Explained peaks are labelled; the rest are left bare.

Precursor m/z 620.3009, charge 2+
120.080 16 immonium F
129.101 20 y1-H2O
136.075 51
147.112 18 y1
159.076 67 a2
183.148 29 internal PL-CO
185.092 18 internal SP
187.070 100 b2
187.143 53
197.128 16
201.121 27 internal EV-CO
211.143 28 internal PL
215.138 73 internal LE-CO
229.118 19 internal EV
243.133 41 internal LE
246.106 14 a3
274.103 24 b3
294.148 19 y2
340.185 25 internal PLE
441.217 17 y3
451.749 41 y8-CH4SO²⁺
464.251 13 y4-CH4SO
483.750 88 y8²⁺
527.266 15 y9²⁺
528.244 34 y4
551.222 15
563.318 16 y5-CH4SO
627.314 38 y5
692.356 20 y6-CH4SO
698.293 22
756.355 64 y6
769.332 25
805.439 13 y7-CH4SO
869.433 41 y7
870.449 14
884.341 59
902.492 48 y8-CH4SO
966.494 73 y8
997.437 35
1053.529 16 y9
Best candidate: DASPLEVSFM(+15.99)K
Estimated confidence: firm
Also possible: none close
PTMs: oxidation on M10
Elemental formula: C54H86N12O19S
Intensity explained: 79%
Protein match: Transcriptional regulator ATRX homolog (xnp-1, Q9U7E0)
Protein positions: 708-718
Protein's organism: Caenorhabditis elegans
Neutral mass: 1238.587 Da

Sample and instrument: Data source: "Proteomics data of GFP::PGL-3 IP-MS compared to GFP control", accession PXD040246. The origin of the sample is Caenorhabditis elegans. Conditions of this sample: material: embryos; treatment: heat stress (26 °C); extract: GFP-Trap immunoprecipitation. Protein digestion was performed with trypsin. Instrument used: Orbitrap Exploris 480. Fragmentation used: HCD.